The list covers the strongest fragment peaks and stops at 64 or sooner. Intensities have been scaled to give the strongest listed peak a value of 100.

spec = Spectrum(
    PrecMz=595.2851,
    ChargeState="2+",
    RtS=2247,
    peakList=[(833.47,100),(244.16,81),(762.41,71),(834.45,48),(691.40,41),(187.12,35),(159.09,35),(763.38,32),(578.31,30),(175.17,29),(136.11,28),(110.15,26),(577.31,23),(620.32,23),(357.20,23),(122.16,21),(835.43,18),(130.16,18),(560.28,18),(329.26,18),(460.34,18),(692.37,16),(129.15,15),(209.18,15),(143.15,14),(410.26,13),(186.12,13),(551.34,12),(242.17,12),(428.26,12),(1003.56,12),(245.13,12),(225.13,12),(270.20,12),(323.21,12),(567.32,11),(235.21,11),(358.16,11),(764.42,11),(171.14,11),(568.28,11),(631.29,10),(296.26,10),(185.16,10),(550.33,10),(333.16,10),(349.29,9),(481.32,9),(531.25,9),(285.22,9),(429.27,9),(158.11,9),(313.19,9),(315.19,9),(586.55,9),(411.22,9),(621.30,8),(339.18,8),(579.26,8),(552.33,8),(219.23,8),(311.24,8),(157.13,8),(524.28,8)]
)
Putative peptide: DAGLAAAC[Carbamidomethyl]GLDR
Match probability: 99%
Alternatives: none in contention
Modifications: carbamidomethylation on C8; Chemical formula: C47H80N16O18S; Calculated mass: 1188.5557 Da; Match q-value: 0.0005; Precursor neutral mass: 1188.556 Da
Assignments: y1 = 175.17, y4 = 460.34, y5 = 620.32, y6 = 691.40, y7 = 762.41, y8 = 833.47, y10 = 1003.56, b2 = 187.12, b3 = 244.16, b4 = 357.20, b5 = 428.26, y1-H2O = 157.13, y1-NH3 = 158.11, b4-H2O = 339.18, b5-H2O = 410.26, b6-H2O = 481.32, a2 = 159.09, a4 = 329.26, precursor-H2O++ = 586.55, y5 M+1 = 621.30, y6 M+1 = 692.37, y7 M+1 = 763.38, y8 M+1 = 834.45

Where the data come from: Material from Trypanosoma brucei was analysed. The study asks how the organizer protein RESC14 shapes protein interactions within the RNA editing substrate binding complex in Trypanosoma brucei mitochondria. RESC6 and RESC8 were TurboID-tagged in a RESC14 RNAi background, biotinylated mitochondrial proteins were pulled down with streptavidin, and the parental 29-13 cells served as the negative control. Experimental condition: strain: procyclic form 29-13; material: mitochondrial extract; extract: streptavidin pulldown of biotinylated proteins; genotype: RESC6-TurboID, RESC14 RNAi. Digestion enzyme: trypsin. Spectra were acquired by HCD fragmentation; the instrument was Orbitrap Fusion Lumos. MS2 resolution: low (0.5 m/z tolerance).